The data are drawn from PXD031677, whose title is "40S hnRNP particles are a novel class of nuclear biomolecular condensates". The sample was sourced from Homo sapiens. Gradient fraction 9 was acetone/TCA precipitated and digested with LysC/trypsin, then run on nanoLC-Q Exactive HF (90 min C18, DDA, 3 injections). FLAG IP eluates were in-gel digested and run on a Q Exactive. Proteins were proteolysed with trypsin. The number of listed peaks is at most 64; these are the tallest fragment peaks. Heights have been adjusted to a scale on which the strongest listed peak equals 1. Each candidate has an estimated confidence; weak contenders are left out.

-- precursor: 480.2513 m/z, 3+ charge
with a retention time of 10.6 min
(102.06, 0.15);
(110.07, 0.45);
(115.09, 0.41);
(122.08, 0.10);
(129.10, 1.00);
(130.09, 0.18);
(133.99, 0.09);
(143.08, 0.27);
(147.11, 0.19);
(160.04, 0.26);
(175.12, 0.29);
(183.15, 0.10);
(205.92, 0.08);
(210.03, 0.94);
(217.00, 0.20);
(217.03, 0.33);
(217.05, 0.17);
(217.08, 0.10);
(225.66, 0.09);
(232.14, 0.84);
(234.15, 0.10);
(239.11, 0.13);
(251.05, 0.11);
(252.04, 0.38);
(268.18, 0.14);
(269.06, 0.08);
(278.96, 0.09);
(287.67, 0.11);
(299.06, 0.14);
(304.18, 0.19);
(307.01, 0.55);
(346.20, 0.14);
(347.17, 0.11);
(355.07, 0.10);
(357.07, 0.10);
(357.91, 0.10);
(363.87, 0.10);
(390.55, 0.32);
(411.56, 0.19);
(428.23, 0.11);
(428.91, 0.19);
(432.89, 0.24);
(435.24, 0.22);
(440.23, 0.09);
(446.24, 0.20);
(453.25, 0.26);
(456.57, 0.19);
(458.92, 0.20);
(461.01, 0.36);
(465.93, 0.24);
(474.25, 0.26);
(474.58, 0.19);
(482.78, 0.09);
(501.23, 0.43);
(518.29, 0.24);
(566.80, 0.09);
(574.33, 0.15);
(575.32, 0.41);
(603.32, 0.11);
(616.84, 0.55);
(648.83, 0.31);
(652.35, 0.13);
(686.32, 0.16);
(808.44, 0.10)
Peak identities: 175.12 y1 +R | 232.14 y2 +G | 347.17 y3 +D | 446.24 y4 +V | 574.33 y5 +K | 287.67 y5 2+ | 808.44 y7 +PH | 482.78 y8 2+ +R | 518.29 y9 2+ +A | 575.32 y10 2+ +N | 648.83 y11 2+ +M(+15.99) | 432.89 y11 3+ | 456.57 y12 3+ +A | 143.08 b2 +AA | 428.23 y4-H2O | 566.80 y10-NH3 2+ | 616.84 y11-CH4SO 2+ | 115.09 a2 | 458.92 prec-CH4SO 3+ | 474.25 prec-H2O 3+ | 474.58 prec-NH3 3+ | 110.07 Imm-H
Top hit: AAM(+15.99)NARPHKVDGR (high, 99%)
Modified residues: oxidation on M3 | Molecular formula: C58H99N23O18S | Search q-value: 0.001 | Cleavage: one end was not made by the enzyme | Order not fixed by the main ion series: P7-H8